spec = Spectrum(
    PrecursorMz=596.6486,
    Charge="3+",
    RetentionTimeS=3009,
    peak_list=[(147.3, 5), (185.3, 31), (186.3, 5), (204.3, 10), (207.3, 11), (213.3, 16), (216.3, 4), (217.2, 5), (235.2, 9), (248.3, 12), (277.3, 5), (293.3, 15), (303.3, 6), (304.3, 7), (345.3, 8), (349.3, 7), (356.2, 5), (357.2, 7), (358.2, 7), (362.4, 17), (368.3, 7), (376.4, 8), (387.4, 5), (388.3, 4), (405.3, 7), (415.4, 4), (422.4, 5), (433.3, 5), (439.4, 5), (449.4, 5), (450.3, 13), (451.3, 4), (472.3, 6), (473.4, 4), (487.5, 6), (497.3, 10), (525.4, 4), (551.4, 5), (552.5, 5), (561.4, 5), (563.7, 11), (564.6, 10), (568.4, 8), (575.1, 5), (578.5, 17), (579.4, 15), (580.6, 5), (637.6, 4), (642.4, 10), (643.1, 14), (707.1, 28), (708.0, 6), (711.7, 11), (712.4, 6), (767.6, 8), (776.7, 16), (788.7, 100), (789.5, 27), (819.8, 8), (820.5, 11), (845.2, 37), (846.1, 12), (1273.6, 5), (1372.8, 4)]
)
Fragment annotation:
ion	m/z
y1	147.3
y2	204.3
y3	303.3
y5	487.5
y14^2	707.1
y15^2	788.7
y16^2	845.2
b2	213.3
b3	376.4
b13	1372.8
a2	185.3
y13^2 or b12-18^2	642.4
Leading candidate: VLM[Dioxidation]EGVRPSNADALVGK - 0.90
Formula: C75H130N22O26S
Precursor error: -0.4 ppm
Matched intensity: 38%
Bonds covered: 8 of 16
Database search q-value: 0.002
Precursor neutral mass: 1786.924 Da

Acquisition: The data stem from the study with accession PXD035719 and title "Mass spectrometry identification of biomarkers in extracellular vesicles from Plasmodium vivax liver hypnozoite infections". The sample: material: plasma extracellular vesicles. Peptides were generated by digestion with trypsin. Instrument used: Orbitrap Fusion Lumos. Fragmentation used: HCD. The fragment scans are low resolution (about ±0.5 m/z).